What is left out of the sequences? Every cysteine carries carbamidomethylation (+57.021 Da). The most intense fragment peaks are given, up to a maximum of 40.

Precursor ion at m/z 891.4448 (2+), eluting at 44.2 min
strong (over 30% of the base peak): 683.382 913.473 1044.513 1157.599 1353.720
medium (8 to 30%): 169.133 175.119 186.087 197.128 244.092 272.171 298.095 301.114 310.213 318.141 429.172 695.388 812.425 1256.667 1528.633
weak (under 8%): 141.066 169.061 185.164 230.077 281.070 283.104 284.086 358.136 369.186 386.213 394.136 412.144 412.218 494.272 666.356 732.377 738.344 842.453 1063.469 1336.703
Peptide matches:
  ANDQPVLMTEPSLNPR (very high)
Modified residues: none
Chemical formula: C75H124N22O26S
Calculated mass: 1780.8778 Da
Share of listed intensity explained: 85%
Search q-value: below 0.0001
From protein: Actin related protein T2 (ACTRT2, A0AC11D443)
Location: 102-117
Protein's organism: Ovis aries
Identified fragments: b2-NH3 (169.061) | internal-PV-CO (169.133) | y1 (175.119) | b2 (186.087) | internal-PV (197.128) | internal-ND (230.077) | internal-DQ (244.092) | y2 (272.171) | b3-H2O (283.104) | b3-NH3 (284.086) | b3 (301.114) | internal-PVL (310.213) | internal-NDQ (358.136) | y3-NH3 (369.186) | y3 (386.213) | b4-NH3 (412.144) | internal-PSLN (412.218) | b4 (429.172) | y6-NH3 (666.356) | y6 (683.382) | y7 (812.425) | y8 (913.473) | y9 (1044.513) | y10 (1157.599) | y11 (1256.667) | y12-NH3 (1336.703) | y12 (1353.720)

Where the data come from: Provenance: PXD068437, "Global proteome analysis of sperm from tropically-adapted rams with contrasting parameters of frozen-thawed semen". The sample material stems from Ovis aries. Sample conditions: strain: hair sheep. Proteolysis was carried out with trypsin. Spectra were acquired on Q Exactive Plus.